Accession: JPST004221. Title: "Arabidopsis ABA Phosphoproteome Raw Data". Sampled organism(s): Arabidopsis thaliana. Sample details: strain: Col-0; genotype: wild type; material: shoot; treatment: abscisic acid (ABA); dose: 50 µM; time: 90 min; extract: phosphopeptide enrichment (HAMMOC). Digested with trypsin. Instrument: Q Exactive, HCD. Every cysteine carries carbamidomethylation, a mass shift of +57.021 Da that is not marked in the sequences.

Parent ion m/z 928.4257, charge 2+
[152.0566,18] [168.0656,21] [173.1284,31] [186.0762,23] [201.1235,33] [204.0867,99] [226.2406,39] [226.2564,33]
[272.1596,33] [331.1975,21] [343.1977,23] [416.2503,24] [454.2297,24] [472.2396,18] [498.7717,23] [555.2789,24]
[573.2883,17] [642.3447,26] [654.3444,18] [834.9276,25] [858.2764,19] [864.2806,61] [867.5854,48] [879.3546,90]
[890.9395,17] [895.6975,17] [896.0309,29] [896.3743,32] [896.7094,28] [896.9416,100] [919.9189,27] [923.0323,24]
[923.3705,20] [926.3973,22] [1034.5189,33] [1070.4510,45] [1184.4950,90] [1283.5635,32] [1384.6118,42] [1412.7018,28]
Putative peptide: TVAAETVNGSSNVNT[Phospho]PSK (90%)
Mods: phosphorylation on T15
Calculated mass: 1854.8361 Da
Error: +0.4 ppm
Matched intensity: 36%
Backbone bonds with an ion: 9 of 17
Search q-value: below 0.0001
Interpreted peaks: a2 = 173.1284 | b2 = 201.1235 | b3 = 272.1596 | y3 = 331.1975 | b4 = 343.1977 | b5-H2O = 454.2297 | b5 = 472.2396 | b6-H2O = 555.2789 | b6 = 573.2883 | b7-H2O = 654.3444 | precursor-NH3++ = 919.9189 | y8 = 926.3973 | y10 = 1070.4510 | y11 = 1184.4950 | y12 = 1283.5635 | y13 = 1384.6118